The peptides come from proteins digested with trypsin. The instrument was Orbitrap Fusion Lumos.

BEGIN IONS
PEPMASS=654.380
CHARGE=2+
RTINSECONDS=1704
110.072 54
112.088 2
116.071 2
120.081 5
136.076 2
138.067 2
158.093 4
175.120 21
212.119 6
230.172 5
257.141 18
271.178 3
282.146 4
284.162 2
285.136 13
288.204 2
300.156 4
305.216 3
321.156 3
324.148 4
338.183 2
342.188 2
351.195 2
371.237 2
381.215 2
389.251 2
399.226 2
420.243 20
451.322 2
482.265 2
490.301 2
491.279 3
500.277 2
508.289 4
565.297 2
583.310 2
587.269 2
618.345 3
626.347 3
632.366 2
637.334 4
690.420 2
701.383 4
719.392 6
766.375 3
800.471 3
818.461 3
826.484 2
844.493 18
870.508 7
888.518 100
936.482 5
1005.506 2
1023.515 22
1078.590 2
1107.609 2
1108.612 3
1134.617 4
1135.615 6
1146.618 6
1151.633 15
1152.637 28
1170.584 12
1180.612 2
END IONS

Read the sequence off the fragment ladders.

Precursor: m/z 654.380; charge: 2+; neutral mass: 1306.745 Da.

y series | from C-terminus | start H2O + H+ (19.018):
y1 175.120: +156.102 = R
y2 288.204: +113.084 = L/I
y3 389.251: +101.047 = T
y4 490.301: +101.050 = T
y6 690.420: +200.119 = tentatively L/I + S, or T + V, order unknown
y8 888.518: +198.098 = tentatively P + T, order unknown
Beyond the last y ion, up to the whole peptide (MH+): 419.23 = D with the terminal +304.21

Starting from a proton (1.007), the b series reads from the N-terminus:
b1 420.243: +419.236 = D with the terminal +304.21
b3 618.345: +198.102 = tentatively P + T, order unknown
b4 719.392: +101.047 = T
b5 818.461: +99.069 = V

Sequence with mass gaps: (tmtpro)-D{198.102}TVTTLR. Any L could be I.

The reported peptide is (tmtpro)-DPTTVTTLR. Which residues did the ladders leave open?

- PT: calculated 198.100, observed 198.102
Calculated mass 1306.742 Da; observed 1306.745 Da.

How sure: very high, 99%
Identified fragments:
- 175.120: y(1)
- 288.204: y(2)
- 389.251: y(3)
- 490.301: y(4)
- 690.420: y(6)
- 888.518: y(8)
- 420.243: b(1)
- 618.345: b(3)
- 719.392: b(4)
- 818.461: b(5)
- 158.093: y(1)-NH3
- 271.178: y(2)-NH3
- 870.508: y(8)-H2O
- 701.383: b(4)-H2O
- 282.146: int PTT-H2O
- 300.156: int PTT
- 399.226: int PTTV
- 500.277: int PTTVT
- 112.088: immonium R-NH3
- 305.216: whole tag